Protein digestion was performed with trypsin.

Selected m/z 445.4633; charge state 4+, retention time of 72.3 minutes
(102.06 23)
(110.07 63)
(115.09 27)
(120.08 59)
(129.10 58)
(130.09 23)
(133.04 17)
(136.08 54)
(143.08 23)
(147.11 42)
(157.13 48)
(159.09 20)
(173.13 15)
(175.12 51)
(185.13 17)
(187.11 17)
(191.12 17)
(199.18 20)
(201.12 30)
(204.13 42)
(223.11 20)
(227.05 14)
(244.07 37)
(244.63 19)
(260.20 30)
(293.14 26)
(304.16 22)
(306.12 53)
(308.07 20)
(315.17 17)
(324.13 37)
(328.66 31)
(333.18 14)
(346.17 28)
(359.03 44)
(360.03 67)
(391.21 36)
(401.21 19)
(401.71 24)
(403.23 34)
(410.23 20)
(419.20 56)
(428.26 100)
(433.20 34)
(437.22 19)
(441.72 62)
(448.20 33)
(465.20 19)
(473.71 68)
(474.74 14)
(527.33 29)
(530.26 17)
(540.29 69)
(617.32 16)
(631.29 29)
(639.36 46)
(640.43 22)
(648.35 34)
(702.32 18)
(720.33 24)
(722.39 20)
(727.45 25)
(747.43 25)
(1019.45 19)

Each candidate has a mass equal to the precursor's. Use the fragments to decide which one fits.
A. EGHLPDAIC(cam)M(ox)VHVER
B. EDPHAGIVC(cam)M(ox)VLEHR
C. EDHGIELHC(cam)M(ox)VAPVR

Selected: A, EGHLPDAIC(cam)M(ox)VHVER.

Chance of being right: 0.99
Interpreted peaks: a1 at 102.06; Imm-H at 110.07; Imm-C(cam) at 133.04; y1 at 175.12; y2 at 304.16; b3-H2O at 306.12; b3 at 324.13; y3 at 403.23; b4-H2O at 419.20; b4 at 437.22; y7-CH4SO(2+) at 441.72; y7-NH3(2+) at 465.20; y7(2+) at 473.71; y8(2+) at 530.26; y4 at 540.29; b6-H2O at 631.29; y5 at 639.36; b7-H2O at 702.32; b7 at 720.33; y6-CH4SO at 722.39